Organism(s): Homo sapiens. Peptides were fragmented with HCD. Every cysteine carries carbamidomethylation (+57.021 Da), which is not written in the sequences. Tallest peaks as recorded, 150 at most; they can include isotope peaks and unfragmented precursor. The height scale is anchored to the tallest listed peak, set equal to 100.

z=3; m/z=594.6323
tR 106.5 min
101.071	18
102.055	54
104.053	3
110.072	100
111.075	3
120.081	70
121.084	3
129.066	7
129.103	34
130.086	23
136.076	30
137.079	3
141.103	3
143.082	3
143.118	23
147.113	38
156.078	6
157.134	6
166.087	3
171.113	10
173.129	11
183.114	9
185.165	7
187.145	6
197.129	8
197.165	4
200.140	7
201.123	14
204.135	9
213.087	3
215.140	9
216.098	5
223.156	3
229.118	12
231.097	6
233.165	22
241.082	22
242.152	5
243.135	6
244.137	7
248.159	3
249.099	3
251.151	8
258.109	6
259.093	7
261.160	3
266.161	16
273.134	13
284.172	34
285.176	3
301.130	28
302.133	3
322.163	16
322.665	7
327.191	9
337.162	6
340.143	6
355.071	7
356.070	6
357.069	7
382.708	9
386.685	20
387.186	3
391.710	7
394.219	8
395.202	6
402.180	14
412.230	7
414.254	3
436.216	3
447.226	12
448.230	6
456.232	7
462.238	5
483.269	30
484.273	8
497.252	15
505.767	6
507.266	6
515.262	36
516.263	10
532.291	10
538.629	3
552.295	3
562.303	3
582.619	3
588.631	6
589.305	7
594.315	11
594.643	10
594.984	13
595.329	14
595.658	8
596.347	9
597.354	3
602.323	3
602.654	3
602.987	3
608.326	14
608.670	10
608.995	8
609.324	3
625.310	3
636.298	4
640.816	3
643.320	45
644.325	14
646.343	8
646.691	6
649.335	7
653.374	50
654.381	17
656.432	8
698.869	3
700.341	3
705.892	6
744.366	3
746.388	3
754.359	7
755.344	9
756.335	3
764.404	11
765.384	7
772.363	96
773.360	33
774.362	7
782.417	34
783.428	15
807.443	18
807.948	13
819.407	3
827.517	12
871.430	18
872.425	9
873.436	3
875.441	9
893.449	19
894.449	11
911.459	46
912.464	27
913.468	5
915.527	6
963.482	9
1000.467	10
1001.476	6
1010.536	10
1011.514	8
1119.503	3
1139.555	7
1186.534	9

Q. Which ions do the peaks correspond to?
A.
| m/z | ion |
|---|---|
| 147.113 | y_1 +K |
| 284.172 | y_2 +H |
| 412.230 | y_3 +Q |
| 483.269 | y_4 +A |
| 596.347 | y_5 +L |
| 653.374 | y_6 +G |
| 327.191 | y_6 2+ |
| 782.417 | y_7 +E |
| 391.710 | y_7 2+ |
| 911.459 | y_8 +E |
| 456.232 | y_8 2+ |
| 1010.536 | y_9 +V |
| 505.767 | y_9 2+ |
| 1139.555 | y_10 +E |
| 301.130 | b_2 +HY |
| 402.180 | b_3 +T |
| 515.262 | b_4 +L |
| 643.320 | b_5 +Q |
| 322.163 | b_5 2+ |
| 772.363 | b_6 +E |
| 386.685 | b_6 2+ |
| 871.430 | b_7 +V |
| 436.216 | b_7 2+ |
| 1000.467 | b_8 +E |
| 1186.534 | b_10 +EG |
| 129.103 | y_1-H2O |
| 130.086 | y_1-NH3 |
| 266.161 | y_2-H2O |
| 394.219 | y_3-H2O |
| 395.202 | y_3-NH3 |
| 764.404 | y_7-H2O |
| 765.384 | y_7-NH3 |
| 382.708 | y_7-H2O 2+ |
| 893.449 | y_8-H2O |
| 447.226 | y_8-H2O 2+ |
| 497.252 | b_4-H2O |
| 625.310 | b_5-H2O |
| 754.359 | b_6-H2O |
| 755.344 | b_6-NH3 |
| 273.134 | a_2 |
| 744.366 | a_6 |
| 588.631 | parent-H2O 3+ |
| 143.118 | int GL-CO |
| 171.113 | int GL |
| 187.145 | int TL-CO |
| 197.129 | int TL-H2O |
| 201.123 | int EV-CO |
| 215.140 | int TL |
| 229.118 | int EV |
| 231.097 | int EE-CO |
| 241.082 | int EE-H2O |
| 242.152 | int LQ |
| 258.109 | int QE |
| 259.093 | int EE |
| 337.162 | int AQH |
| 101.071 | immonium Q |
| 102.055 | immonium E |
| 110.072 | immonium H |
| 136.076 | immonium Y |
| 111.075 | immonium H isotope |
| 137.079 | immonium Y isotope |
| 285.176 | y_2 isotope |
| 302.133 | b_2 isotope |
| 322.665 | b_5 2+ isotope |
| 387.186 | b_6 2+ isotope |
| 484.273 | y_4 isotope |
| 516.263 | b_4 isotope |
| 597.354 | y_5 isotope |
| 644.325 | b_5 isotope |
| 654.381 | y_6 isotope |
| 773.360 | b_6 isotope |
| 774.362 | b_6 2nd isotope |
| 894.449 | y_8-H2O isotope |
| 912.464 | y_8 isotope |
| 913.468 | y_8 2nd isotope |
| 1001.476 | b_8 isotope |

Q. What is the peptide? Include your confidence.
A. {"HYTLQEVEEGLAQHK": "very strong, 99%"}

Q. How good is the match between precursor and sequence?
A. Taking 594.6321 as the calculated m/z, the error equals +0.4 ppm.